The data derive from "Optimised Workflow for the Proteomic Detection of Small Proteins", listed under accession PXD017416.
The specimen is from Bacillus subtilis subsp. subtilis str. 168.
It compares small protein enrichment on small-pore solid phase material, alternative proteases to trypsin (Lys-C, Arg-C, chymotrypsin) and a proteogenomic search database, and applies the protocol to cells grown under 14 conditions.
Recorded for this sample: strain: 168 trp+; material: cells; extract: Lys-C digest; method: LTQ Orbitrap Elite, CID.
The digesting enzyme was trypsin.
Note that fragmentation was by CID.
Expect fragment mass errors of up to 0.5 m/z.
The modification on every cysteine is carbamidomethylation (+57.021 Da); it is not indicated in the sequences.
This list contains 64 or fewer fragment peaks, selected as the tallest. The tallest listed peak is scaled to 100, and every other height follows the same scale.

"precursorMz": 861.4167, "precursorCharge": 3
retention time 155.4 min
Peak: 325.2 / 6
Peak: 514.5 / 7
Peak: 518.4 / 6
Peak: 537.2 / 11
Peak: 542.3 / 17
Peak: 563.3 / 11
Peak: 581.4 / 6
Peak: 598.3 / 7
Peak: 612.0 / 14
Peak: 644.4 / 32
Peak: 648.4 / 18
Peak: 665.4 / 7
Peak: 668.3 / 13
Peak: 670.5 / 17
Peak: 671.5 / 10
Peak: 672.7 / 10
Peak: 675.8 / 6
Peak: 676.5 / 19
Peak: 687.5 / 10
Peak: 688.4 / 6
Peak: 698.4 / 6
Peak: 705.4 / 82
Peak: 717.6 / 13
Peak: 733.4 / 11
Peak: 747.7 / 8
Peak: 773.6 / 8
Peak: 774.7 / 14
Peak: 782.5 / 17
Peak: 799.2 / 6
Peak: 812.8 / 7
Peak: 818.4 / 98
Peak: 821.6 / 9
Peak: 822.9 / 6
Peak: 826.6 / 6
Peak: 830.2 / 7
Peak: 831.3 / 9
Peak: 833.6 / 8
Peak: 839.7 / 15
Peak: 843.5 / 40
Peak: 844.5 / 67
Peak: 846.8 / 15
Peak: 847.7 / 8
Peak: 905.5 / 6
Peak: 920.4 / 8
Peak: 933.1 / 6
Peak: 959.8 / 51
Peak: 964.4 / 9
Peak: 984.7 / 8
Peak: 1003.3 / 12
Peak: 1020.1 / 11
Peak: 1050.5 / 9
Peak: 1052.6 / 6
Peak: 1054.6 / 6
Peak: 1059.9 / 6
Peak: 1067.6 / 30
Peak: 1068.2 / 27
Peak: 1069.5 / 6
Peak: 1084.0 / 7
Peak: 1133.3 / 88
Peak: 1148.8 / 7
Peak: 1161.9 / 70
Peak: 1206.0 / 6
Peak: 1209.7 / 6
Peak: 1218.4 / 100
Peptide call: (carb)-ELCDEYVNRIVEVVRSEMGLE
Conf.: 0.45
Measured neutral mass: 2581.228 Da
Annotation:
665.4,y6
821.6,y7 +R
920.4,y8 +V
612.0,b9 2+
668.3,b10 2+ +I
717.6,b11 2+ +V
782.5,b12 2+ +E
959.8,b15 2+ +VVR
1003.3,b16 2+ +S
1067.6,b17 2+ +E
1133.3,b18 2+ +M
1161.9,b19 2+ +G
1218.4,b20 2+ +L
773.6,b12-H2O 2+
822.9,b13-H2O 2+